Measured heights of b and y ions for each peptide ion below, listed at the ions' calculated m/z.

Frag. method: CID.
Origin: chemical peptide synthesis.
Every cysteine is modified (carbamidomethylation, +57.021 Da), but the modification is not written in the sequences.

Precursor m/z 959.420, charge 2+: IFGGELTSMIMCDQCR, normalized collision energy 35
335.150   30 (y2)
463.208   110 (y3)
504.245   70 (b5)
557.219   30 (y8^2)
578.235   210 (y4)
600.735   20 (y9^2)
617.329   80 (b6)
651.259   20 (y10^2)
707.801   10 (y11^2)
718.377   80 (b7)
738.266   540 (y5)
772.322   30 (y12^2)
800.833   30 (y13^2)
805.409   50 (b8)
829.344   210 (y14^2)
869.306   1000 (y6)
902.878   110 (y15^2)
936.450   430 (b9)
982.390   560 (y7)
1049.534   310 (b10)
1113.431   300 (y8)
1180.574   160 (b11)
1200.463   630 (y9)
1301.510   510 (y10)
1340.605   100 (b12)
1414.595   190 (y11)
1455.632   80 (b13)
1543.637   20 (y12)
1583.690   50 (b14)
1600.659   10 (y13)
1657.680   50 (y14)
1743.721   50 (b15)

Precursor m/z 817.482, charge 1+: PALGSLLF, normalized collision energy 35
279.170   20 (y2)
282.181   70 (b3)
339.203   80 (b4)
426.235   100 (b5)
536.308   10 (y5)
539.319   460 (b6)
649.392   120 (y6)
652.403   1000 (b7)

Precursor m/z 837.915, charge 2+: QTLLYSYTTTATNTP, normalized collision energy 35
432.209   62 (y4)
456.282   156 (b4)
503.246   125 (y5)
604.294   125 (y6)
619.345   312 (b5)
705.341   375 (y7)
706.377   344 (b6)
806.389   1000 (y8)
869.440   250 (b7)
969.452   156 (y9)
970.488   156 (b8)
1056.484   344 (y10)
1071.536   156 (b9)
1172.583   250 (b10)
1219.548   187 (y11)
1243.620   156 (b11)
1344.668   62 (b12)
1458.711   156 (b13)
1559.759   250 (b14)

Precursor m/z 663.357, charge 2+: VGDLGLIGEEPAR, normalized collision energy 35
272.124   110 (b3)
343.209   510 (y3)
385.208   80 (b4)
442.230   90 (b5)
472.251   880 (y4)
527.798   150 (y10^2)
555.314   480 (b6)
585.312   30 (y11^2)
601.294   270 (y5)
613.822   30 (y12^2)
658.315   70 (y6)
668.398   340 (b7)
725.419   120 (b8)
771.400   1000 (y7)
854.462   140 (b9)
884.484   210 (y8)
941.505   560 (y9)
983.504   190 (b10)
1054.589   60 (y10)
1151.594   40 (b12)
1226.638   10 (y12)

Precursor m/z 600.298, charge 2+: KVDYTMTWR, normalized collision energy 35
175.119   20 (y1)
228.171   40 (b2)
297.147   10 (y4^2)
343.198   150 (b3)
361.198   40 (y2)
462.246   80 (y3)
506.261   40 (b4)
593.286   150 (y4)
694.334   250 (y5)
738.349   30 (b6)
839.397   30 (b7)
857.397   470 (y6)
972.424   1000 (y7)
1025.476   40 (b8)
1071.493   620 (y8)

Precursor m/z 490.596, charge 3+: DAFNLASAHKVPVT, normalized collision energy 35
187.071   90 (b2)
316.187   101 (y3)
334.140   45 (b3)
340.708   11 (y6^2)
376.227   11 (y7^2)
415.255   56 (y4)
419.743   169 (y8^2)
448.183   56 (b4)
455.261   337 (y9^2)
464.220   34 (b9^2)
511.803   259 (y10^2)
543.350   45 (y5)
561.267   45 (b5)
568.825   551 (y11^2)
577.801   34 (b11^2)
626.328   34 (b12^2)
632.304   22 (b6)
642.359   1000 (y12^2)
675.862   281 (b13^2)
677.878   112 (y13^2)
680.409   79 (y6)
719.336   34 (b7)
751.446   22 (y7)
790.373   11 (b8)

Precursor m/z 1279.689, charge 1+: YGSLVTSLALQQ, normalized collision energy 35
388.219   10 (y3)
459.256   20 (y4)
520.277   20 (b5)
572.340   50 (y5)
621.324   30 (b6)
659.372   110 (y6)
708.356   50 (b7)
760.420   260 (y7)
821.440   210 (b8)
859.488   200 (y8)
892.477   330 (b9)
972.572   80 (y9)
1005.562   640 (b10)
1059.604   70 (y10)
1116.626   130 (y11)
1133.620   1000 (b11)

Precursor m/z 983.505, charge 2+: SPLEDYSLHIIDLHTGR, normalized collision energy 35
298.176   20 (b3)
333.188   60 (y3)
427.219   40 (b4)
462.767   10 (y8^2)
470.247   150 (y4)
521.746   20 (b9^2)
531.296   20 (y9^2)
542.246   180 (b5)
583.331   1000 (y5)
587.838   20 (y10^2)
631.354   30 (y11^2)
634.830   20 (b11^2)
692.343   30 (b12^2)
698.358   470 (y6)
705.309   100 (b6)
712.886   90 (y12^2)
748.885   20 (b13^2)
770.399   150 (y13^2)
792.341   60 (b7)
811.442   690 (y7)
817.415   20 (b14^2)
834.921   120 (y14^2)
867.938   50 (b15^2)
891.463   270 (y15^2)
896.449   90 (b16^2)
905.425   140 (b8)
924.526   520 (y8)
939.989   100 (y16^2)
1042.484   320 (b9)
1061.585   870 (y9)
1155.568   470 (b10)
1174.669   250 (y10)
1261.701   330 (y11)
1268.652   290 (b11)
1383.679   720 (b12)
1424.765   270 (y12)
1496.763   160 (b13)
1539.791   120 (y13)
1633.822   60 (b14)
1668.834   90 (y14)
1734.870   30 (b15)
1791.891   40 (b16)

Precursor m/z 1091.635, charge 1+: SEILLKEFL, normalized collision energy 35
330.166   90 (b3)
443.250   190 (b4)
536.308   210 (y4)
556.334   290 (b5)
649.392   160 (y5)
684.429   80 (b6)
762.476   80 (y6)
813.472   990 (b7)
875.560   90 (y7)
960.540   1000 (b8)

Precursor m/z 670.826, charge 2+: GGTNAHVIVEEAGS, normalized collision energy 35
216.098   50 (b3)
234.108   20 (y3)
330.141   30 (b4)
363.151   60 (y4)
425.233   20 (b9^2)
470.740   10 (y9^2)
489.754   20 (b10^2)
492.194   150 (y5)
538.237   30 (b6)
554.275   180 (b11^2)
563.280   10 (y11^2)
589.794   870 (b12^2)
591.262   160 (y6)
618.304   1000 (b13^2)
637.305   50 (b7)
642.315   30 (y13^2)
704.346   30 (y7)
750.389   270 (b8)
849.458   480 (b9)
940.473   10 (y9)
978.500   280 (b10)
1107.543   240 (b11)
1178.580   90 (b12)